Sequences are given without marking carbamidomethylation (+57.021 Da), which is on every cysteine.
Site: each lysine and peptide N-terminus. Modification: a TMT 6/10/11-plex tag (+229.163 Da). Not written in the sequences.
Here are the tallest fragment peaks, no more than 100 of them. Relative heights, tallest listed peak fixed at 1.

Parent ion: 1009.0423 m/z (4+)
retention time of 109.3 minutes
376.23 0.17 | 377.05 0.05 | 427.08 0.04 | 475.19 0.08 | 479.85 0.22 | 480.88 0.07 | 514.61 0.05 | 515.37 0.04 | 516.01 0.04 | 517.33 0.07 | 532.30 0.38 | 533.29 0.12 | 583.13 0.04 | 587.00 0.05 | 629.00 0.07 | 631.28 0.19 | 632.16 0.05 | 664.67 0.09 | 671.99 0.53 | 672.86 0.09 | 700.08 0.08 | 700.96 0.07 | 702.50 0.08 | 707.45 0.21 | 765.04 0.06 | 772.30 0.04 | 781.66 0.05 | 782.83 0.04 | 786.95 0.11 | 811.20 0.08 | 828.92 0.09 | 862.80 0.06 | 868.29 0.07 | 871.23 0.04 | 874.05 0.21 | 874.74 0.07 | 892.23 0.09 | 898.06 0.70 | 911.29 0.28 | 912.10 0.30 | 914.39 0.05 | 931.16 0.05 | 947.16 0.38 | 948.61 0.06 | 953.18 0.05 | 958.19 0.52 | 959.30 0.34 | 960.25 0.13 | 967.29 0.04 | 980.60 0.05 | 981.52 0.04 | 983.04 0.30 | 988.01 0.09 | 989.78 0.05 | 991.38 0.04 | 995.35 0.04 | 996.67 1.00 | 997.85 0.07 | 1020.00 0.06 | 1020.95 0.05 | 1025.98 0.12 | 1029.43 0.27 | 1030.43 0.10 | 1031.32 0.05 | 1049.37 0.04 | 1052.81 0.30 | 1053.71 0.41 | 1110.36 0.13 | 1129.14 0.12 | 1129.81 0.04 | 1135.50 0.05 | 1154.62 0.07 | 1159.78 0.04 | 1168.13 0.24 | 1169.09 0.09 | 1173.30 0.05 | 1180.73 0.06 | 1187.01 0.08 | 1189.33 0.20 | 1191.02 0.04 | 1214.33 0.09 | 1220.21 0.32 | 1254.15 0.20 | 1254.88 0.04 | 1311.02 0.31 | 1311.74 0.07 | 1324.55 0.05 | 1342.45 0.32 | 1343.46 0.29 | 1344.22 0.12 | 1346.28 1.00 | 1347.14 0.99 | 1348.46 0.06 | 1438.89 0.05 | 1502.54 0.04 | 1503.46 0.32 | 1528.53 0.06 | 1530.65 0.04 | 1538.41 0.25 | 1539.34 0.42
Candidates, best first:
1. AFNNKGDGPYSLVAVINSAQDAPSEAPTEVGVK, secure
Modifications: only the fixed ones
Calculated monoisotopic mass: 4032.1413 Da
Mass error: -0.3 ppm
Intensity explained: 49%
Source protein: Contactin-1 (Cntn1, P12960)
Taxon: Mus musculus
Precursor neutral mass: 4032.140 Da
Residues whose order the peaks leave open: A1-V13, S18-A19, P23-E25, P27-E29
Labelled peaks:
376.23 → y1
377.05 → y1+i
475.19 → y2
479.85 → y7^2
532.30 → y3
533.29 → y3+i
631.28 → y4
632.16 → y4+i
671.99 → y11^2
707.45 → y12^2
828.92 → y14^2
911.29 → b13^2
947.16 → b14^2
958.19 → y7
959.30 → y7+i
996.67 → b15^2
1029.43 → y8
1030.43 → y8+i
1052.81 → b16^2
1110.36 → b17^2
1189.33 → b19^2
1311.02 → b21^2
1324.55 → y11-H2O
1342.45 → y11
1343.46 → y11+i
1346.28 → b22^2
1502.54 → b25^2
1528.53 → y13
1538.41 → b26^2

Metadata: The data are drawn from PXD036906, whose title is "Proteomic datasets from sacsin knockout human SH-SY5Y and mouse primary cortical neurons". The origin of the sample is Mus musculus. Protease for the digest: trypsin. Spectra were acquired by CID fragmentation. Fragments were measured at unit resolution, so match them within 0.5 m/z.